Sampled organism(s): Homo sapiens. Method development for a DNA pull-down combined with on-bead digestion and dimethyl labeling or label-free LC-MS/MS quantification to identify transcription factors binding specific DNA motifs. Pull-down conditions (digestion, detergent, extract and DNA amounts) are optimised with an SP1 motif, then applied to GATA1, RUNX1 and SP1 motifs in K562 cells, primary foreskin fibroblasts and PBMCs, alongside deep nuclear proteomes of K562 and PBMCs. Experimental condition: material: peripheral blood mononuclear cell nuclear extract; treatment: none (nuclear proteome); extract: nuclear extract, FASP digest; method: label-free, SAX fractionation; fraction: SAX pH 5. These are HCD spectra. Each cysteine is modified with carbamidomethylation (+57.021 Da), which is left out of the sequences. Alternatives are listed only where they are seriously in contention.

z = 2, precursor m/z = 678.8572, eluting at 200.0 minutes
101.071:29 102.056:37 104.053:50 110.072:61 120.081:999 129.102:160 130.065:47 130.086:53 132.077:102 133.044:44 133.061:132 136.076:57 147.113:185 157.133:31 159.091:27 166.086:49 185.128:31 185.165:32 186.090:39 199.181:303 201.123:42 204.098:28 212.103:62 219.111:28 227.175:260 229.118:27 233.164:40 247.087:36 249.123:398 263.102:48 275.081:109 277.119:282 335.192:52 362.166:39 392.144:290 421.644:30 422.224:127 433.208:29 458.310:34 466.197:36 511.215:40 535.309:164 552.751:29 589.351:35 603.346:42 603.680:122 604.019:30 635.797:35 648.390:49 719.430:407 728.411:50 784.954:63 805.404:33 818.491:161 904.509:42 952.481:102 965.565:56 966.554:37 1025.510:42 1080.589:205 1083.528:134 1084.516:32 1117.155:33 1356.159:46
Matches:
- FEDFVAIISSTK: 99%
Modified residues: none
Calculated monoisotopic mass: 1355.6973 Da
Explained intensity: 68%
Protein's organism: Homo sapiens
Stretches of unproven order: F1-E2, S10-T11
Identified fragments:
| m/z | ion |
|---|---|
| 147.11 | y1 |
| 335.19 | y3 |
| 422.22 | y4 |
| 535.31 | y5 |
| 648.39 | y6 |
| 719.43 | y7 |
| 818.49 | y8 |
| 965.57 | y9 |
| 1080.59 | y10 |
| 277.12 | b2 |
| 392.14 | b3 |
| 129.10 | y1-H2O |
| 130.09 | y1-NH3 |
| 249.12 | a2 |
| 157.13 | int. AI-CO |
| 185.13 | int. AI |
| 199.18 | int. II-CO |
| 201.12 | int. IS |
| 227.18 | int. II |
| 263.10 | int. DF |
| 433.21 | int. DFVA |
| 102.06 | E immonium |
| 120.08 | F immonium |